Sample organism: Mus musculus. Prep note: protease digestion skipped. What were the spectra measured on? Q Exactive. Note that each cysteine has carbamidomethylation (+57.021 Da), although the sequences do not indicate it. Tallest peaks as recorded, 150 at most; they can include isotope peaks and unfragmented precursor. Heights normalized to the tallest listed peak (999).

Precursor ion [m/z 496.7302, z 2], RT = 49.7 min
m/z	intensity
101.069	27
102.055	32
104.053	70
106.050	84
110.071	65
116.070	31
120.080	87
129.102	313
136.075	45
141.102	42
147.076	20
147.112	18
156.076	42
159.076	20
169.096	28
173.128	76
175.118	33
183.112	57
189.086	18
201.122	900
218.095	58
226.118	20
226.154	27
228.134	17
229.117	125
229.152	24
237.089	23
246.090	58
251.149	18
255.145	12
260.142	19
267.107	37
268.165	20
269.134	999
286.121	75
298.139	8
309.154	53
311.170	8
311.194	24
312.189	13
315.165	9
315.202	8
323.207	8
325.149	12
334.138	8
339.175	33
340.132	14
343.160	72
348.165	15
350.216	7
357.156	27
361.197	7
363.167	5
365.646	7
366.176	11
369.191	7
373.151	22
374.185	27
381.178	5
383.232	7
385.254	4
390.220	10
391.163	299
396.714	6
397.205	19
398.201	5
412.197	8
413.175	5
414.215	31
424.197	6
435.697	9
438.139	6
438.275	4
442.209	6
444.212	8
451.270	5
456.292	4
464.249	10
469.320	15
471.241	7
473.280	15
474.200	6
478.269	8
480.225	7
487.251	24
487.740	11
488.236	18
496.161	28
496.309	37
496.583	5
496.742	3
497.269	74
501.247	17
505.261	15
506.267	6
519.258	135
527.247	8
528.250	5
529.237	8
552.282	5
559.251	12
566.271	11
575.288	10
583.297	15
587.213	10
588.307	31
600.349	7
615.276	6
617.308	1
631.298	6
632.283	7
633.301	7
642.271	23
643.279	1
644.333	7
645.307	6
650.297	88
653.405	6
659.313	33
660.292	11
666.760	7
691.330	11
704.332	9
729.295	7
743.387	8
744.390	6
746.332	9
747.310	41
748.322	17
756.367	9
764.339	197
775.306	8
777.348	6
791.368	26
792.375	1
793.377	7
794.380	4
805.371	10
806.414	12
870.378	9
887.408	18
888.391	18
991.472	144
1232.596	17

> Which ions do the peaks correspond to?
imm. M = 104.053, y_1 = 106.050, a_2 = 201.122, internal NM-CO = 218.095, internal KP = 226.154, internal LN = 228.134, b_2 = 229.117, y_2 = 237.089, internal NM = 246.090, internal MK = 260.142, internal PGM = 286.121, a_3 = 315.165, b_3-H2O = 325.149, b_3 = 343.160, y_4-H2O = 373.151, internal NMK = 374.185, y_4 = 391.163, internal MKPG = 414.215, b_8-NH3(2+) = 435.697, b_4 = 474.200, y_5-H2O = 501.247, y_5 = 519.258, y_6-H2O = 632.283, y_6 = 650.297, y_7-H2O = 746.332, y_7-NH3 = 747.310, b_7 = 756.367, y_7 = 764.339, b_8-NH3 = 870.378, b_8 = 887.408

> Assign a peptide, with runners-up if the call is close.
DLNMKPGMS [99%]

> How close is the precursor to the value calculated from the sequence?
We calculate m/z 496.7306, so the error is -0.8 ppm.

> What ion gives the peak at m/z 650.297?
m/z 650.297: y_6, the last 6 residues (MKPGMS), charge 1+.

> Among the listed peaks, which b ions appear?
b2, b3, b4, b7 and b8.

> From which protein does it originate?
Galectin-2 (Lgals2, Q9CQW5), residues 9 to 17.